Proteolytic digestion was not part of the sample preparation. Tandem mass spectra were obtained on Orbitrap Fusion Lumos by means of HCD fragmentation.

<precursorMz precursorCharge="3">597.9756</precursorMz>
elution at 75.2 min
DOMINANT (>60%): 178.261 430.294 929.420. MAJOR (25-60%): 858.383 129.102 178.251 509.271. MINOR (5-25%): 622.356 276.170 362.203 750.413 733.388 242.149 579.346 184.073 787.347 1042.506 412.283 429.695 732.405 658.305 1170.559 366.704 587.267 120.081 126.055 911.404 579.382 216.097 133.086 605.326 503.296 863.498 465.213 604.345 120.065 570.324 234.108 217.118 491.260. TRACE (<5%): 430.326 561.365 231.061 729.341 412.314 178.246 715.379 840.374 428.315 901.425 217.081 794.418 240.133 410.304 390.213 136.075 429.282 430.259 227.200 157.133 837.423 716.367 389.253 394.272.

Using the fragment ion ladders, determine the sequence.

The uncharged mass of the precursor at m/z 597.9756 (3+) is 1790.905 Da.

Start at 19.018 (water plus a proton) and follow the y series from the C-terminus:
y1 120.065: +101.047 = T
y2 234.108: +114.043 = N
y3 362.203: +128.095 = K
y4 509.271: +147.068 = F
y5 622.356: +113.085 = L/I
y6 750.413: +128.057 = Q
y7 863.498: +113.085 = L/I
MH+ minus the last y ion: 928.41 = a gap, not read here

Stepping through the b ions from the N-terminus, beginning from a proton (1.007):
b2 231.061: +230.054 = a mass that would fit D + D
b? 587.267: +356.206 = a gap, not read here
b? 658.305: +71.038 = A
b? 787.347: +129.042 = E
b? 858.383: +71.036 = A
b? 929.420: +71.037 = A
b? 1042.506: +113.086 = L/I
b? 1170.559: +128.053 = Q

Putting the steps together: (230.054 Da)(356.206 Da)AEAALQLFKNT. This is not a full sequence. Each L may be isoleucine.

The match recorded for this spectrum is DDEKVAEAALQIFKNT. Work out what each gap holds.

230.054 Da is DD, whose residues add up to 230.054.
356.206 Da is EKV, whose residues add up to 356.206.
Total: 1790.905 Da calculated, 1790.905 Da from the precursor.

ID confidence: confident
Peak identities: 120.065 [y1], 120.081 [immonium F], 216.097 [y2-H2O], 217.081 [y2-NH3], 231.061 [b2], 234.108 [y2], 242.149 [int. LQ], 276.170 [int. FK], 362.203 [y3], 366.704 [y6-H2O^2], 389.253 [int. IFK], 390.213 [int. FKN], 429.695 [b8^2], 465.213 [b9^2], 491.260 [y4-H2O], 503.296 [int. IFKN], 509.271 [y4], 587.267 [b5], 604.345 [y5-H2O], 605.326 [y5-NH3], 622.356 [y5], 658.305 [b6], 732.405 [y6-H2O], 733.388 [y6-NH3], 750.413 [y6], 787.347 [b7], 840.374 [b8-H2O], 858.383 [b8], 863.498 [y7], 901.425 [a9], 911.404 [b9-H2O], 929.420 [b9], 1042.506 [b10], 1170.559 [b11]